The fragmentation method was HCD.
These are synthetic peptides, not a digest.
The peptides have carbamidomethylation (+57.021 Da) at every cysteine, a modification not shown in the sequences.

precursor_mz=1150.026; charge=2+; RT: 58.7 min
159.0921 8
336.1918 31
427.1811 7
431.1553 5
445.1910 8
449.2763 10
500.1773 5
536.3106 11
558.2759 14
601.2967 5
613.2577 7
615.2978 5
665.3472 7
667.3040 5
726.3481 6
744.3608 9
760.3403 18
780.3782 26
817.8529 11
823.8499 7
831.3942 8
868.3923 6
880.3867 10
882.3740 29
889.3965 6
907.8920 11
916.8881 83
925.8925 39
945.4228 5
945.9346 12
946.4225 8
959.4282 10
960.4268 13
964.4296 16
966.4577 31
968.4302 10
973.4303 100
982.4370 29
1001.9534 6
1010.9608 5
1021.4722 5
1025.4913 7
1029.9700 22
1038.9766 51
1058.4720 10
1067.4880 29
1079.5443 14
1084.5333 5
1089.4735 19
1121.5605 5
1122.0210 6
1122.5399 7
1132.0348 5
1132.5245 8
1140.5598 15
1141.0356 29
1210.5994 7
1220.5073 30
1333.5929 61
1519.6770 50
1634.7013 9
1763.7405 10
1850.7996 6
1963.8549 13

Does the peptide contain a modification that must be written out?
The answer is no.

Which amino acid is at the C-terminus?
The residue is phenylalanine (F).

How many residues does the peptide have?
Peptide length = 19 residues.

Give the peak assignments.
336.1918 [y3 +LGF], 449.2763 [y4 +I], 536.3106 [y5 +S], 665.3472 [y6 +E], 780.3782 [y7 +D], 966.4577 [y8 +W], 1079.5443 [y9 +L], 1210.5994 [y10 +M], 445.1910 [b4], 601.2967 [b5 +R], 831.3942 [b7 +TE], 960.4268 [b8 +E], 1089.4735 [b9 +E], 1220.5073 [b10 +M], 1333.5929 [b11 +L], 667.3040 [b11(2+)], 1519.6770 [b12 +W], 760.3403 [b12(2+)], 1634.7013 [b13 +D], 817.8529 [b13(2+)], 1763.7405 [b14 +E], 882.3740 [b14(2+)], 1850.7996 [b15 +S], 925.8925 [b15(2+)], 1963.8549 [b16 +I], 982.4370 [b16(2+)], 1038.9766 [b17(2+) +L], 1067.4880 [b18(2+) +G], 427.1811 [b4-H2O], 916.8881 [b15-H2O(2+)], 973.4303 [b16-H2O(2+)], 1029.9700 [b17-H2O(2+)], 1058.4720 [b18-H2O(2+)], 1141.0356 [precursor-H2O(2+)], 431.1553 [int(WDE)], 159.0921 [imm. W]

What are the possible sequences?
SVEERTEEEMLWDESILGF (0.99)

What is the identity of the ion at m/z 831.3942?
m/z: 831.3942 | Ion: b7 | Description: the first 7 residues (SVEERTE), charge 1+

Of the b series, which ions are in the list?
b4, b5, b7, b8, b9, b10, b11, b12, b13, b14, b15, b16, b17 and b18.

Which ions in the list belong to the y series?
y3, y4, y5, y6, y7, y8, y9 and y10.